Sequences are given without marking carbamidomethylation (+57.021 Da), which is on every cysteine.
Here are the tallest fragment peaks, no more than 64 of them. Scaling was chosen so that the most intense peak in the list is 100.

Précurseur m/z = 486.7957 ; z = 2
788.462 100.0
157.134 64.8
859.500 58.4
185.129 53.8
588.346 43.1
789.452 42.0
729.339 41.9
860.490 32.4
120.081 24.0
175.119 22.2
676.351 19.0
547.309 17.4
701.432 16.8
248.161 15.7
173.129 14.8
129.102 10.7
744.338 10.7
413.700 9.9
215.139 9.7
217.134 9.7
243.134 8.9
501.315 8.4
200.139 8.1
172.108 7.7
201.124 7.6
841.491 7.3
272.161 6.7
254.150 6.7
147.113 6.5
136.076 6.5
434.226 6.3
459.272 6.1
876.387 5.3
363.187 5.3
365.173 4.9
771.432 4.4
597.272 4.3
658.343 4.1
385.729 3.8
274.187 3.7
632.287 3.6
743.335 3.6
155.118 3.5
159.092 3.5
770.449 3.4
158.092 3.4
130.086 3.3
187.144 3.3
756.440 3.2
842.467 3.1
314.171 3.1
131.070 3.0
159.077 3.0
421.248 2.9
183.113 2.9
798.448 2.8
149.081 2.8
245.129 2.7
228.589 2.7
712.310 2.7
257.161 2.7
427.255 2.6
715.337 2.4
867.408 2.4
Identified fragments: 175.119 y1 +R, 274.187 y2 +V, 501.315 y4 +NI, 588.346 y5 +S, 701.432 y6 +L, 788.462 y7 +S, 859.500 y8 +A, 185.129 b2 +IA, 272.161 b3 +S, 158.092 y1-NH3, 257.161 y2-NH3, 770.449 y7-H2O, 771.432 y7-NH3, 385.729 y7-H2O(2+), 841.491 y8-H2O, 842.467 y8-NH3, 421.248 y8-H2O(2+), 254.150 b3-H2O, 157.134 a2, 159.077 int. AS, 173.129 int. SL-CO, 183.113 int. SL-H2O, 201.124 int. SL
Assignment: IASLSNIVR
Probability correct: 99%
Runners-up: none in contention
Chemical formula: C42H77N13O13 | Intensity explained: 55% | Cleavages seen: 7 of 8 | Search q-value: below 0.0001 | Protein: Isoform 3 of Ninein (NIN, Q8N4C6-10) | Taxon: Homo sapiens | Precursor neutral mass: 971.577 Da | Stretches of unproven order: N6-I7

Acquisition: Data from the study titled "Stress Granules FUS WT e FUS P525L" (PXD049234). The material is from Homo sapiens. Proteins were digested with trypsin. Acquired on Orbitrap Exploris 480 with HCD.